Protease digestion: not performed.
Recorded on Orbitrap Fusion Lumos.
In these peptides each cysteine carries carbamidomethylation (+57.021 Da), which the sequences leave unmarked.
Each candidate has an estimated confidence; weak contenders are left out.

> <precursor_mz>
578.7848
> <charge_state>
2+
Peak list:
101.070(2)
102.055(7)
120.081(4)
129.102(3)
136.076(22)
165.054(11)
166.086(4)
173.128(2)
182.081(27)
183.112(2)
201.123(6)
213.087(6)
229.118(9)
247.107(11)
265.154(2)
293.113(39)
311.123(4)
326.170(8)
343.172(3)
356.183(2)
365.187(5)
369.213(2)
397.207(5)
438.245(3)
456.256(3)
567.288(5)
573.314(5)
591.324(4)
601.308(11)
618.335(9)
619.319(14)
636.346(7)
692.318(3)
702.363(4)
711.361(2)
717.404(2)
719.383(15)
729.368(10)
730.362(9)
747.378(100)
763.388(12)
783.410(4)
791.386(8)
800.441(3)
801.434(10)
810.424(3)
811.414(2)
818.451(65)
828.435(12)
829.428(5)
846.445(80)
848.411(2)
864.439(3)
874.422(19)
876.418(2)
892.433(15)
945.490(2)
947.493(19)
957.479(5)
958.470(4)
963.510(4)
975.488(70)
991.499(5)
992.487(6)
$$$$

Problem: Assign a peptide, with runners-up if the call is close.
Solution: EGRLYQVEY (prob. 99%)

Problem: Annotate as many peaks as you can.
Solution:
Q immonium	101.070
a1	102.055
Y immonium	136.076
y1	182.081
int. VE-CO	201.123
int. VE	229.118
y2-H2O	293.113
y2	311.123
b3	343.172
b6-H2O^2+	365.187
b4-H2O	438.245
b4	456.256
a5	591.324
b5-H2O	601.308
b5	619.319
a6	719.383
b6-H2O	729.368
b6	747.378
a7	818.451
b7-H2O	828.435
b7	846.445
a8	947.493
b8-H2O	957.479
b8-NH3	958.470
b8	975.488

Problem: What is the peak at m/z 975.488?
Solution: At m/z 975.488: b8, corresponding to the first 8 residues (EGRLYQVE), charge 1+.

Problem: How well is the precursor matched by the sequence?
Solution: Since the calculated m/z is 578.7853, the error works out to -0.9 ppm.

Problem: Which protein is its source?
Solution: Proteasome subunit alpha type-4 (PSMA4, P25789, Homo sapiens), residues 15 to 23 (other genes whose proteins hold it: 1).